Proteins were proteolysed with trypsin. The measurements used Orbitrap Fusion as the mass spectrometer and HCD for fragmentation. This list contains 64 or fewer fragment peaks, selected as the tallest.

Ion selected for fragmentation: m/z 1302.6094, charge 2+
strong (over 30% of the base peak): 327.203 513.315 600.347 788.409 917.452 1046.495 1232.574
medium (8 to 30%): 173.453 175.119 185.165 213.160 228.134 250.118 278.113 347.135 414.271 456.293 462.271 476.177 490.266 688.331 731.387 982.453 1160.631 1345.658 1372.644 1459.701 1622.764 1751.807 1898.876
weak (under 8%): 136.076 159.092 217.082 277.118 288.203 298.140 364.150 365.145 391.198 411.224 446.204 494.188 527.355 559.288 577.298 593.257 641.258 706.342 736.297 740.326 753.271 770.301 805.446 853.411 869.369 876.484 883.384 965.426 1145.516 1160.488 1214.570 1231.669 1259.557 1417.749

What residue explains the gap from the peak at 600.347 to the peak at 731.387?
Gap 131.040: methionine (M), residue mass 131.040.

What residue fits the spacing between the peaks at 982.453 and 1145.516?
Between the peaks lies a gap of 163.063, matching tyrosine (Y), for which the residue mass is 163.063.

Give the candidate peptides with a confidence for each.
VINYSEFEYNIWEEGMSGPAIR 0.99

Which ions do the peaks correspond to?
175.119 -> y1 | 288.203 -> y2 | 456.293 -> y4 | 513.315 -> y5 | 600.347 -> y6 | 731.387 -> y7 | 788.409 -> y8 | 917.452 -> y9 | 1046.495 -> y10 | 1232.574 -> y11 | 1345.658 -> y12 | 1459.701 -> y13 | 1622.764 -> y14 | 1751.807 -> y15 | 1898.876 -> y16 | 213.160 -> b2 | 327.203 -> b3 | 490.266 -> b4 | 577.298 -> b5 | 706.342 -> b6 | 853.411 -> b7 | 982.453 -> b8 | 1145.516 -> b9 | 1259.557 -> b10 | 1372.644 -> b11 | 1214.570 -> y11-H2O | 559.288 -> b5-H2O | 688.331 -> b6-H2O | 965.426 -> b8-NH3 | 185.165 -> a2 | 462.271 -> a4 | 217.082 -> internal-SE | 228.134 -> internal-IN | 250.118 -> internal-NY-CO | 277.118 -> internal-EF | 278.113 -> internal-NY | 347.135 -> internal-NYS-H2O | 364.150 -> internal-SEF | 365.145 -> internal-NYS | 391.198 -> internal-INY | 494.188 -> internal-NYSE | 136.076 -> imm(Y) | 159.092 -> imm(W)

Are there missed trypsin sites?
Zero.

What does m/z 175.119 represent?
You are looking at y1 at m/z 175.119, which corresponds to the last residue (R), charge 1+.

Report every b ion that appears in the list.
b2, b3, b4, b5, b6, b7, b8, b9, b10 and b11.

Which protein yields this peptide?
Two-component response regulator (SMUL_1539, A0AA86AM61, Sulfurospirillum multivorans), residues 173 to 194.